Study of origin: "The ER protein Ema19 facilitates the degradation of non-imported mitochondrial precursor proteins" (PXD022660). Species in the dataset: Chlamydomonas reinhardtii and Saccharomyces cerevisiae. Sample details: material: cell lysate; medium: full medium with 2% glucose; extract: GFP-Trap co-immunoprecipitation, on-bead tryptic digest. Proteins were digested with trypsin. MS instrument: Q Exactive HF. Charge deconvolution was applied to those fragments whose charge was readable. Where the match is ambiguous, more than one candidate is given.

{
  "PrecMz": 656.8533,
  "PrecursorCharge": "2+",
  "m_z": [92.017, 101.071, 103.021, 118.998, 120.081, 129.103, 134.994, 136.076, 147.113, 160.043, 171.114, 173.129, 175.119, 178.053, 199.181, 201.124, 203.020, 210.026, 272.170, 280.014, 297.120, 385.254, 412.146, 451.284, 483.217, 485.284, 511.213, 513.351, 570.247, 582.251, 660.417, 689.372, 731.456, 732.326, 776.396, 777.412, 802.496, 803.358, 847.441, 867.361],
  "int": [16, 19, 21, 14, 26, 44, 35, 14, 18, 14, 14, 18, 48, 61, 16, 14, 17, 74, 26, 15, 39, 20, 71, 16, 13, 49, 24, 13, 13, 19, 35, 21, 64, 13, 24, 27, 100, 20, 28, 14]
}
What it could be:
1. [-17.0265]-QGQDVAAFKLPR - 0.99
Molecular formula: C59H93N17O17
Calculated monoisotopic mass: 1311.6935 Da
Precursor error: -1.1 ppm
Protein match: eIF-2-alpha kinase activator GCN1 (GCN1, P33892)
Residues whose order the peaks leave open: Q1-Q3
Peak identities:
  802.50 y7
  412.15 b4
  731.46 y6
  175.12 y1
  297.12 b3
  660.42 y5
  120.08 imm. F
  272.17 y2
  511.21 b5
  385.25 y3
  101.07 imm. Q
  582.25 b6
  451.28 y8++
  171.11 VA internal
  483.22 a5
  513.35 y4